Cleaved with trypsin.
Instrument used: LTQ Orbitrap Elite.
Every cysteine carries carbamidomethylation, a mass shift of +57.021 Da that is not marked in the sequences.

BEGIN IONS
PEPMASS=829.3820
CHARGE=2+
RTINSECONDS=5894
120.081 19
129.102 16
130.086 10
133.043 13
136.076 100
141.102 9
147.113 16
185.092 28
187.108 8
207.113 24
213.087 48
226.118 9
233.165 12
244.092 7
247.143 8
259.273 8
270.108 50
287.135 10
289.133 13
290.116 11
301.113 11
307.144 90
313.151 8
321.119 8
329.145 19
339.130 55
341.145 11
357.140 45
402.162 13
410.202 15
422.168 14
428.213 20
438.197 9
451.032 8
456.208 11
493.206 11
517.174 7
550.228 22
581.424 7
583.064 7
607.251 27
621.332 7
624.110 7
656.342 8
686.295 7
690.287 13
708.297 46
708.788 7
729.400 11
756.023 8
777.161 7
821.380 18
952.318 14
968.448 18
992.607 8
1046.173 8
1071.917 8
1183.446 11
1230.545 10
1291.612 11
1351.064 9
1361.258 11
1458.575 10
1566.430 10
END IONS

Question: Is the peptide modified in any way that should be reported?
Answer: Modifications to report: none.

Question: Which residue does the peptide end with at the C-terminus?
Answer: Lysine (K).

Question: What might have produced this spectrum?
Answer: {"YAPDGSVFITGGADCK": "confident"}

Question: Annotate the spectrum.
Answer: 147.11 is y1, 307.14 is y2, 422.17 is y3, 493.21 is y4, 550.23 is y5, 607.25 is y6, 708.30 is y7, 821.38 is y8, 968.45 is y9, 129.10 is y1-H2O, 130.09 is y1-NH3, 289.13 is y2-H2O, 290.12 is y2-NH3, 690.29 is y7-H2O, 207.11 is a2, 244.09 is int GAD, 270.11 is int PDG, 287.14 is int TGGA, 301.11 is int GGAD, 341.15 is int APDG, 357.14 is int PDGS, 456.21 is int PDGSV, 120.08 is F immonium, 133.04 is C(cam) immonium, 136.08 is Y immonium

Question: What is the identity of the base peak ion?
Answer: Assignment for m/z 136.076: Y immonium, i.e. the immonium ion of tyrosine.

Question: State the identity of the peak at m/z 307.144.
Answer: The peak at m/z 307.144 is the ion y2, which here means the last 2 residues (CK), charge 1+.

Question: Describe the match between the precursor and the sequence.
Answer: The theoretical value, m/z 829.3800, yields a relative error of +2.5 ppm.

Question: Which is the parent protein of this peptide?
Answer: Actin-interacting protein 1 (MGAL_10B076930, A0A8B6HDB4), residues 198 to 213.